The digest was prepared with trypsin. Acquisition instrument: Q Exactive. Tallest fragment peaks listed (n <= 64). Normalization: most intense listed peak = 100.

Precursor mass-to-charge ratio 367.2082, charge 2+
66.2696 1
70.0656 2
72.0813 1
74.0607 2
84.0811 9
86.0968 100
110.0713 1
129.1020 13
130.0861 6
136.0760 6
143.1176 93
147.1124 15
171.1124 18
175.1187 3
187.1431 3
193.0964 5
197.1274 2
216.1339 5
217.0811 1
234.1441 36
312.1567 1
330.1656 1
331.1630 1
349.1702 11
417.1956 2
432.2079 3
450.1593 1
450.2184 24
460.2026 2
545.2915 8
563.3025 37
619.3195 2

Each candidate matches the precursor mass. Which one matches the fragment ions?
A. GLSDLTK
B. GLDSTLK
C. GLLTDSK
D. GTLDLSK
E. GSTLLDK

Answer: C
Match counts for b and y ions: 3 for A, 3 for B, 6 for C, 2 for D and 1 for E.

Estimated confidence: near certain
Labelled peaks:
m/z 74.0607: immonium T
m/z 84.0811: immonium K-NH3
m/z 86.0968: immonium L/I
m/z 129.1020: y1-H2O
m/z 130.0861: y1-NH3
m/z 143.1176: a2
m/z 147.1124: y1
m/z 171.1124: b2
m/z 216.1339: y2-H2O
m/z 217.0811: internal TD
m/z 234.1441: y2
m/z 312.1567: internal LTD-H2O
m/z 330.1656: internal LTD
m/z 331.1630: y3-H2O
m/z 349.1702: y3
m/z 417.1956: internal LTDS
m/z 432.2079: y4-H2O
m/z 450.2184: y4
m/z 545.2915: y5-H2O
m/z 563.3025: y5